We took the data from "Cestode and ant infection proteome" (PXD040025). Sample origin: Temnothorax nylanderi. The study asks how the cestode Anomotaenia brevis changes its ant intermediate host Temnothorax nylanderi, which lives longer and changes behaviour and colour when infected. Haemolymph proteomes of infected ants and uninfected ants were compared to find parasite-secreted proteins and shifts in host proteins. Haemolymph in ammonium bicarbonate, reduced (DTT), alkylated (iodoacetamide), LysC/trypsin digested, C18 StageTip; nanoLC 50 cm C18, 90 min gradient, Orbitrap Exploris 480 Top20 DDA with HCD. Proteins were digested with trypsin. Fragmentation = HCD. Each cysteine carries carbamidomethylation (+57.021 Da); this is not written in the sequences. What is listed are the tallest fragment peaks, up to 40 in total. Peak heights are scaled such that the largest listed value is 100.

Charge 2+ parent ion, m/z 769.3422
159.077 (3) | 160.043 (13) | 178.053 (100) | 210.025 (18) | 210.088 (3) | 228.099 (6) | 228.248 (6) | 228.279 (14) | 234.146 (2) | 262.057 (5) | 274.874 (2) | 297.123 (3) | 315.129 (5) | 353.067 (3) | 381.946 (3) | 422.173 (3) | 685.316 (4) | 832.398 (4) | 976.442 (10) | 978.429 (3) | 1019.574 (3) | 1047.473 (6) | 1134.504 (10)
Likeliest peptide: ASSSASAGSFGGSSYSK
How sure: 0.90
Mods: none
Chemical formula: C63H96N18O27
Theoretical neutral mass: 1536.6692 Da
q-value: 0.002
Observed mass: 1536.670 Da
Order not fixed by the main ion series: A1-S2, S3-A5, G8-F10, G11-Y15, S16-K17
Peak identities: b2 (159.077) | b3-H2O (228.099) | y2 (234.146) | b4-H2O (315.129) | y7 (685.316) | y10 (976.442) | y11 (1047.473) | y12 (1134.504)